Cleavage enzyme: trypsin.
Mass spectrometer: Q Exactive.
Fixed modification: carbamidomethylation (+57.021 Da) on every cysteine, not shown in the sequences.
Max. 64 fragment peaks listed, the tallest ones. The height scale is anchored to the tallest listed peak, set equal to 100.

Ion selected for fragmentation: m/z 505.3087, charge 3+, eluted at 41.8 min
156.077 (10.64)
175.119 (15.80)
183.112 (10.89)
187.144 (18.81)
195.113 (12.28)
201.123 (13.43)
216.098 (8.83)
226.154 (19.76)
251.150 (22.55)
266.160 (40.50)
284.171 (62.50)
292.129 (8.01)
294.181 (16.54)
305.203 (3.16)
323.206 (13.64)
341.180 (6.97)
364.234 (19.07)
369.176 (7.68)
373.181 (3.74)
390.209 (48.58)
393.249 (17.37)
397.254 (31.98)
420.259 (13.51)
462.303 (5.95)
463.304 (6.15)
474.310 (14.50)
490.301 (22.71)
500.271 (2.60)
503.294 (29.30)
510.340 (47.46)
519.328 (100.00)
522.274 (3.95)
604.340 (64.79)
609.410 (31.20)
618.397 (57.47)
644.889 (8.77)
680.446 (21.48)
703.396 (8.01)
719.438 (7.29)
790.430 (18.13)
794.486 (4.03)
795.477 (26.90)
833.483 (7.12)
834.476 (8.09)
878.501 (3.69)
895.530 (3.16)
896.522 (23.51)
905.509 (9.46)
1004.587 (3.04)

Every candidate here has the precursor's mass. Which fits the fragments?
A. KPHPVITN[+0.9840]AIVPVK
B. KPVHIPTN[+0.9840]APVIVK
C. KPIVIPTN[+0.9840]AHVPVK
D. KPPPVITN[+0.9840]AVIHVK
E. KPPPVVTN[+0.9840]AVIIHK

Answer: E

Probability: 0.98
Peak identities: y2 (284.171), y3 (397.254), y4 (510.340), y5 (609.410), y5 2+ (305.203), y6 (680.446), y7 (795.477), y8 (896.522), y12 2+ (644.889), b2 (226.154), b3 (323.206), b4 (420.259), b5 (519.328), b6 (618.397), b7 (719.438), b8 (834.476), b9 (905.509), b10 (1004.587), y2-H2O (266.160), y8-H2O (878.501), internal VT-H2O (183.112), internal PP (195.113), internal VT (201.123), internal IH (251.150), internal PPV (294.181), internal IIH (364.234), internal PPVV (393.249), internal VIIH (463.304), internal PPPVV (490.301)